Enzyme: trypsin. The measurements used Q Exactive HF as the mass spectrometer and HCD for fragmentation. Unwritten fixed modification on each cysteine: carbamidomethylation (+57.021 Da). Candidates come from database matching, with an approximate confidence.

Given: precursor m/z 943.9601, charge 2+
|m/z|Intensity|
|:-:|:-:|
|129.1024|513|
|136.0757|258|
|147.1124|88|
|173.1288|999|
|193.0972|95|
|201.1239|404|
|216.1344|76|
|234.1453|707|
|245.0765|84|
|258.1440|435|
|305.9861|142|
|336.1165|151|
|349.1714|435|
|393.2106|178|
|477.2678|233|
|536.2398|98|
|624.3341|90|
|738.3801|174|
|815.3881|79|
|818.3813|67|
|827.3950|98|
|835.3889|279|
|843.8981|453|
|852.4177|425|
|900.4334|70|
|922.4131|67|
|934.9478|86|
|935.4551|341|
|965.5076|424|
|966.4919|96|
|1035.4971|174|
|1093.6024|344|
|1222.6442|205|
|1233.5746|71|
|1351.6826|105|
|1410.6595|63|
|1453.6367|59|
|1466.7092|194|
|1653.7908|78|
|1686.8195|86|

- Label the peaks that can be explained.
  147.11 = y1 +K | 234.15 = y2 +S | 349.17 = y3 +D | 477.27 = y4 +K | 624.33 = y5 +F | 738.38 = y6 +N | 852.42 = y7 +N | 965.51 = y8 +I | 1093.60 = y9 +K | 1222.64 = y10 +E | 1351.68 = y11 +E | 1466.71 = y12 +D | 815.39 = y13^2 +Y | 1686.82 = y14 +G | 843.90 = y14^2 | 900.43 = y15^2 +L | 201.12 = b2 +SL | 258.14 = b3 +G | 536.24 = b5 +YD | 922.41 = b8 +EEK | 1035.50 = b9 +I | 1410.66 = b12 +NNF | 1653.79 = b14 +KD | 827.40 = b14^2 | 129.10 = y1-18 | 216.13 = y2-18 | 835.39 = y7-17 | 818.38 = b14-18^2 | 173.13 = a2 | 934.95 = prec-18^2 | 935.46 = prec-17^2 | 245.08 = internal-DE | 336.12 = internal-GYD | 136.08 = Imm-Y

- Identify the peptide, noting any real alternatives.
  1. SLGYDEEKINNFKDSK: 99%

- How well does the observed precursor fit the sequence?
  The calculated m/z equals 943.9602; accordingly, the error equals -0.1 ppm.

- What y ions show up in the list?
  y1, y2, y3, y4, y5, y6, y7, y8, y9, y10, y11, y12, y13, y14 and y15.